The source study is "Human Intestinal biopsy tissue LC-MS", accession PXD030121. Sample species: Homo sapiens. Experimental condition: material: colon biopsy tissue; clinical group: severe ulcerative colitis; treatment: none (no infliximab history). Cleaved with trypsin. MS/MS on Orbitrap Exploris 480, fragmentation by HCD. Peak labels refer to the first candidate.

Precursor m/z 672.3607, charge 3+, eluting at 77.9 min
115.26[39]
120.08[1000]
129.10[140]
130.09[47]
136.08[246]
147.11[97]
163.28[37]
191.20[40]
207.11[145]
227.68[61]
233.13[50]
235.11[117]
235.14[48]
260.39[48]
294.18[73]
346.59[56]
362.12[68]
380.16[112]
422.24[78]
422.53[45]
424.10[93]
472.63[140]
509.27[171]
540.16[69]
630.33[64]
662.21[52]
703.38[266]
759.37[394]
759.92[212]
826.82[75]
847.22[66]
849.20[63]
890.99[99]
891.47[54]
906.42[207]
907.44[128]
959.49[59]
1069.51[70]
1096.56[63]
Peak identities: 147.11 (y1 +K) | 630.33 (y6) | 759.37 (y7 +E) | 959.49 (y9 +SL) | 703.38 (y13++) | 759.92 (y14++ +L) | 890.99 (y16++ +YV) | 235.11 (b2 +FS) | 129.10 (y1-H2O) | 130.09 (y1-NH3) | 380.16 (b3-H2O) | 207.11 (a2) | 120.08 (imm(F)) | 136.08 (imm(Y))
Peptide: FSYVLPLVHSLEPTMGPK - probable
Mass error: +0.2 ppm; Explained intensity: 61%; Bonds covered: 7 of 17; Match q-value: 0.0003; Protein's organism: Homo sapiens; Neutral mass: 2014.060 Da; Order taken from the database: F1-S2, Y3-V4, P6-H9, S10-L11, P13-P17